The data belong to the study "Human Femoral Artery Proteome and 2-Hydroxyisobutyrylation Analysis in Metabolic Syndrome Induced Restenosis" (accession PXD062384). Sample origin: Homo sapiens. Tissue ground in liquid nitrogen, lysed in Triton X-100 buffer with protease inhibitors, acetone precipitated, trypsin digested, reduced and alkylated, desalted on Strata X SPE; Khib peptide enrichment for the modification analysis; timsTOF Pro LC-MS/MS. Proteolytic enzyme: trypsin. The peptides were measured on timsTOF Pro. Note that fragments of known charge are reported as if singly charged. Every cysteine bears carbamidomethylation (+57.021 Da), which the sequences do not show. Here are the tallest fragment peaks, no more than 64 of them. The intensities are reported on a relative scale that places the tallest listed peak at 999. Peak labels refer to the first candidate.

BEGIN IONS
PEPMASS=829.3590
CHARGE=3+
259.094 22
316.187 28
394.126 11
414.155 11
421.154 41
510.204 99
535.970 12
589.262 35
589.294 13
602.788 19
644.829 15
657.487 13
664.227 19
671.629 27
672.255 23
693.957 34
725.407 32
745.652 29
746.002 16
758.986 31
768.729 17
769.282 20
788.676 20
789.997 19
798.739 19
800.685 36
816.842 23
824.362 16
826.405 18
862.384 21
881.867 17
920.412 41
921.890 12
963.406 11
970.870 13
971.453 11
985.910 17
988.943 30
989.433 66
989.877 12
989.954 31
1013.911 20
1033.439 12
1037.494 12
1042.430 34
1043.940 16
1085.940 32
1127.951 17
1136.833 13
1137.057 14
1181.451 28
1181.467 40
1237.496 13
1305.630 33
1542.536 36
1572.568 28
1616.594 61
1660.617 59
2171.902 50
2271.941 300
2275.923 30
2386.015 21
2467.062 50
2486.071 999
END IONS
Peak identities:
  316.187 b3+
  421.154 int(PYC)
  510.204 y4+
  589.262 b12++
  672.255 int(PYCNH)
  816.842 y13++
  920.412 b17++
  988.943 b18++
  1013.911 y17++
  1033.439 y18-H2O++
  1042.430 y18++
  1085.940 y19++
  1127.951 y20-NH3++
  1181.451 y9+
  1305.630 b13+
  2271.941 y20+
  2486.071 prec+
Best candidate: TLTSGGHAEHEGKPYCNHPCYA
Confidence in the match: 90%
PTMs: only the fixed ones
Calculated monoisotopic mass: 2485.0539 Da
Share of listed intensity explained: 62%
Bonds covered: 9 of 21
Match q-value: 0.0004
Protein match: Cysteine-rich protein 1 (CRIP1, P50238)
Residues: 37-58
Cleavage: one end was not made by the enzyme